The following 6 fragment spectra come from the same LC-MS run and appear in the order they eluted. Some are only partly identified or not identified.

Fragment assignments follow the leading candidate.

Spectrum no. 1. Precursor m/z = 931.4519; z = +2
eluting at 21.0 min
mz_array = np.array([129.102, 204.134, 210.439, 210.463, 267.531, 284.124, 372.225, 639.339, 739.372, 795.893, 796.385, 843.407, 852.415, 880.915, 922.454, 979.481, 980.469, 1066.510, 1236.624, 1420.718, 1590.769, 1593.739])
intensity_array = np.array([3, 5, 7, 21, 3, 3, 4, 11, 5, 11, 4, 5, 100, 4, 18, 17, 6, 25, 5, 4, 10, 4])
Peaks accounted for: 204.134 y2, 372.225 y4, 639.339 y7, 922.454 y10, 979.481 y11, 1066.510 y12, 1236.624 y14, 1420.718 y16, 739.372 y17²⁺, 1590.769 y18, 795.893 y18²⁺, 852.415 y19²⁺, 880.915 y20²⁺, 796.385 b9, 129.102 y1-H2O, 843.407 y19-H2O²⁺, 284.124 internal-GP(+15.99)P(+15.99)
Proposed sequence: TGP(+15.99)P(+15.99)GPSGISGP(+15.99)P(+15.99)GPP(+15.99)GPAGK (65%); TGP(+15.99)P(+15.99)GPSGISGPP(+15.99)GP(+15.99)P(+15.99)GPAGK (5%)
The doubt is over which residue is modified.

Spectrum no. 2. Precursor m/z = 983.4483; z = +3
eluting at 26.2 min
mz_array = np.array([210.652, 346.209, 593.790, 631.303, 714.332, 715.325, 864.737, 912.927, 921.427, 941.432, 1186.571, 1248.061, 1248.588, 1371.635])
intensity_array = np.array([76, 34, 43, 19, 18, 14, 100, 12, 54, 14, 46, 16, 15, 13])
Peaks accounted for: 346.209 y4, 631.303 y7, 1186.571 y13, 593.790 y13²⁺, 1371.635 y15, 912.927 y20²⁺, 941.432 y21²⁺, 1248.061 y28²⁺, 921.427 y31³⁺
Proposed sequence: GEP(+15.99)GPP(+15.99)GPAGFAGPP(+15.99)GADGQP(+15.99)GAKGEP(+15.99)GDAGAK (30%)

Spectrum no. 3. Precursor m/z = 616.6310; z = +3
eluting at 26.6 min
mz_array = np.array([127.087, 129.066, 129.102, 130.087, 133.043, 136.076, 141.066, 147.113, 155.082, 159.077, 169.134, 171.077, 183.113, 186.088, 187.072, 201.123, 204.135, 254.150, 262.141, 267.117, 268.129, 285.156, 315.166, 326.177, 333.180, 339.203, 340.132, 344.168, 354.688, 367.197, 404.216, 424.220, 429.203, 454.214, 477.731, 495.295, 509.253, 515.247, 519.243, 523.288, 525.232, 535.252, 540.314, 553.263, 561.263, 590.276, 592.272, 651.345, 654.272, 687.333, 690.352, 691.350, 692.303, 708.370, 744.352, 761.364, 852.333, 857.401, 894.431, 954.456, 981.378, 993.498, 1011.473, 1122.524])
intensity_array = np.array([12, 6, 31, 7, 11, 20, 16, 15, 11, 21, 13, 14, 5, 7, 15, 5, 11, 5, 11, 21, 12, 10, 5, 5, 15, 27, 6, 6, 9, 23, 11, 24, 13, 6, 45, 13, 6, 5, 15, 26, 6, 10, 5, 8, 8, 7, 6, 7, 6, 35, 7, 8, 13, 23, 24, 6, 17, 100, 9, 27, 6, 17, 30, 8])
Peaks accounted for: 147.113 y1, 204.135 y2, 333.180 y3, 519.243 y5, 590.276 y6, 687.333 y7, 344.168 y7²⁺, 744.352 y8, 857.401 y9, 429.203 y9²⁺, 954.456 y10, 477.731 y10²⁺, 1011.473 y11, 187.072 b2, 553.263 b6, 894.431 b10, 129.102 y1-H2O, 130.087 y1-NH3, 315.166 y3-H2O, 561.263 y12-H2O²⁺, 535.252 b6-H2O, 592.272 b7-H2O, 691.350 b8-H2O, 159.077 a2, 127.087 internal-GP-CO, 129.066 internal-AG, 155.082 internal-GP, 171.077 internal-P(+15.99)G, 186.088 internal-QG, 254.150 internal-GPV, 268.129 internal-P(+15.99)GP, 285.156 internal-GVQ, 367.197 internal-P(+15.99)GPV, 424.220 internal-P(+15.99)GPVG, 523.288 internal-P(+15.99)GPVGV, 525.232 internal-P(+15.99)GPAGE
Proposed sequence: GEP(+15.99)GPVGVQGPP(+15.99)GPAGEEGK (70%); GEPGP(+15.99)VGVQGPP(+15.99)GPAGEEGK (5%)
The doubt is over which residue is modified.

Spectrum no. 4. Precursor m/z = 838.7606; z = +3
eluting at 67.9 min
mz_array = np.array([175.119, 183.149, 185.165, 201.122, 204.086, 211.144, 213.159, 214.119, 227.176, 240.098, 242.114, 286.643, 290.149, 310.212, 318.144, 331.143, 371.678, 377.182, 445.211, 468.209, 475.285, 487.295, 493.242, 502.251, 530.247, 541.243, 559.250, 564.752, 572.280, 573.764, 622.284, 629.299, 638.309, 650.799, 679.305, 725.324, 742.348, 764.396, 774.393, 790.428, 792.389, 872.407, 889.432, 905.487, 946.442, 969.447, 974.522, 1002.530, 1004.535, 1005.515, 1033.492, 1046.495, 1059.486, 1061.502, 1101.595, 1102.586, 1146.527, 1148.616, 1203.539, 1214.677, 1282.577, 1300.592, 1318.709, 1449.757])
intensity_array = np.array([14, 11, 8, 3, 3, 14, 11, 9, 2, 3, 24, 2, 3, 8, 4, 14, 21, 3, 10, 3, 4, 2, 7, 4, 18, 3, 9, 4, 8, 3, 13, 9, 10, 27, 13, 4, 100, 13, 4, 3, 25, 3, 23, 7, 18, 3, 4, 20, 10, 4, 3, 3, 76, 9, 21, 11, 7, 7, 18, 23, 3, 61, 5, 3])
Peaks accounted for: 175.119 y1, 290.149 y2, 572.280 y5, 286.643 y5²⁺, 629.299 y6, 742.348 y7, 371.678 y7²⁺, 445.211 y8²⁺, 946.442 y9, 1059.486 y10, 530.247 y10²⁺, 1146.527 y11, 573.764 y11²⁺, 1203.539 y12, 1300.592 y13, 650.799 y13²⁺, 969.447 y20²⁺, 1046.495 y22²⁺, 213.159 b2, 310.212 b3, 1101.595 b12, 1214.677 b13, 725.324 y7-NH3, 564.752 y11-H2O²⁺, 1282.577 y13-H2O, 185.165 a2, 183.149 internal-PL-CO, 211.144 internal-PL, 242.114 internal-P(+15.99)GA, 318.144 internal-P(+15.99)GF, 468.209 internal-PP(+15.99)GAE, 493.242 internal-PGPP(+15.99)GA, 559.250 internal-PGSP(+15.99)GF
Proposed sequence: IVPLPGPP(+15.99)GAEGLPGSP(+15.99)GFP(+15.99)GPQGDR (55%); IVPLP(+15.99)GPPGAEGLPGSP(+15.99)GFP(+15.99)GPQGDR (15%)
The doubt is over which residue is modified.

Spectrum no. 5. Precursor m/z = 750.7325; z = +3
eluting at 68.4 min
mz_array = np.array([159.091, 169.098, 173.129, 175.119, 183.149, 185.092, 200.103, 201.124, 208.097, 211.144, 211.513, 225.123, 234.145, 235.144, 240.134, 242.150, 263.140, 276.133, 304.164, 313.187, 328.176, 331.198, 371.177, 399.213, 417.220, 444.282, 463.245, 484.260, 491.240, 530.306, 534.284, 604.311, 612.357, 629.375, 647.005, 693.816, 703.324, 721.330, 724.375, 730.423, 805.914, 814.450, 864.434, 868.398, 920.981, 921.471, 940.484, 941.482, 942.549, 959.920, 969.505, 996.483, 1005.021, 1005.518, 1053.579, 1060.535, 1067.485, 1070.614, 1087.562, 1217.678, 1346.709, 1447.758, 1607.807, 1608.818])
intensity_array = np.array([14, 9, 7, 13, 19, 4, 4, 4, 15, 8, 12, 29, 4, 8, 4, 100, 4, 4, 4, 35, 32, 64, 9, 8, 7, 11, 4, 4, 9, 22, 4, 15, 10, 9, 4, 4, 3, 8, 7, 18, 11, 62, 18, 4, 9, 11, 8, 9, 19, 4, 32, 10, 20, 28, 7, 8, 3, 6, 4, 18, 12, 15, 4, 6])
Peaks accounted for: 234.145 y2, 331.198 y3, 444.282 y4, 604.311 y5, 814.450 y7, 942.549 y8, 1070.614 y9, 1217.678 y10, 1346.709 y11, 1447.758 y12, 724.375 y12²⁺, 805.914 y13²⁺, 242.150 b2, 313.187 b3, 399.213 y7-NH3²⁺, 1053.579 y9-NH3, 225.123 b2-NH3, 169.098 internal-AP, 183.149 internal-PL-CO, 185.092 internal-PS, 200.103 internal-QA, 211.144 internal-PL, 276.133 internal-FQ, 371.177 internal-PIC(+57.02), 484.260 internal-PIC(+57.02)L
Proposed sequence: LQAPLNYTEFQKPIC(+57.02)LPSK selected as M+3 (65%); LQAPLN(+0.98)YTEFQKPIC(+57.02)LPSK selected as M+2 (35%)
The 1 Da shift has two readings: isotope or deamidation.
Protein match: Plasma kallikrein (KLKB1, P03952)
Residues: 489-507

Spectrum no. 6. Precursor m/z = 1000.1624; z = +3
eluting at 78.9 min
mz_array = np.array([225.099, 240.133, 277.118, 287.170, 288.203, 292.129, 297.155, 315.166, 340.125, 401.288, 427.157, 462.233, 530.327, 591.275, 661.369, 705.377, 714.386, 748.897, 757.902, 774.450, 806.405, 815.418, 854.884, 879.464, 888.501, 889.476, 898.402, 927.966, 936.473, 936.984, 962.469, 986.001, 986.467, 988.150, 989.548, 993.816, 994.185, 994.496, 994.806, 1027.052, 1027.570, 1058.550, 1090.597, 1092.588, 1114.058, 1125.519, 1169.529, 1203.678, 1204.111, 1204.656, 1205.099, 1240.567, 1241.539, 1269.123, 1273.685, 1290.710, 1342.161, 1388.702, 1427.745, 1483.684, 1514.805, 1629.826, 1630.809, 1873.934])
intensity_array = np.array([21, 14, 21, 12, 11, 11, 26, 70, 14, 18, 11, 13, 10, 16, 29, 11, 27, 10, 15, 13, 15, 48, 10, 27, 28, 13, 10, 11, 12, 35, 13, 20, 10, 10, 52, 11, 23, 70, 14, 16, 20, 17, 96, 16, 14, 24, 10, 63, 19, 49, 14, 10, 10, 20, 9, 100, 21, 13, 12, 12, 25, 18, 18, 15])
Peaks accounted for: 288.203 y2, 401.288 y3, 530.327 y4, 661.369 y5, 774.450 y6, 888.501 y7, 989.548 y8, 1090.597 y9, 1203.678 y10, 1290.710 y11, 714.386 y12²⁺, 1514.805 y13, 757.902 y13²⁺, 1629.826 y14, 815.418 y14²⁺, 879.464 y15²⁺, 936.473 y16²⁺, 315.166 b3, 462.233 b4, 591.275 b5, 1125.519 b9, 1273.685 y11-NH3, 705.377 y12-H2O²⁺, 748.897 y13-H2O²⁺, 806.405 y14-H2O²⁺, 927.966 y16-NH3²⁺, 297.155 b3-H2O, 287.170 a3, 993.816 precursor-NH3³⁺, 225.099 internal-SH, 277.118 internal-FE, 292.129 internal-YQ, 340.125 internal-DSH, 427.157 internal-DSHS
Proposed sequence: NSLFEYQKN(+0.98)NKDSHSLTTNIMEILR selected as M+2 (70%); NSLFEYQKNN(+0.98)KDSHSLTTNIMEILR selected as M+2 (10%); NSLFEYQ(+0.98)KNNKDSHSLTTNIMEILR selected as M+2 (5%)
Protein match: Fibrinogen alpha chain (FGA, P02671)
Residues: 90-114

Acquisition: The sample comes from Homo sapiens. Experimental condition: material: aortic valve leaflet; extract: 4 M guanidine hydrochloride extract (core matrisome), deglycosylated. Digestion of the proteins employed trypsin. The peptide ions were fragmented by HCD; the mass spectrometer was Q Exactive HF.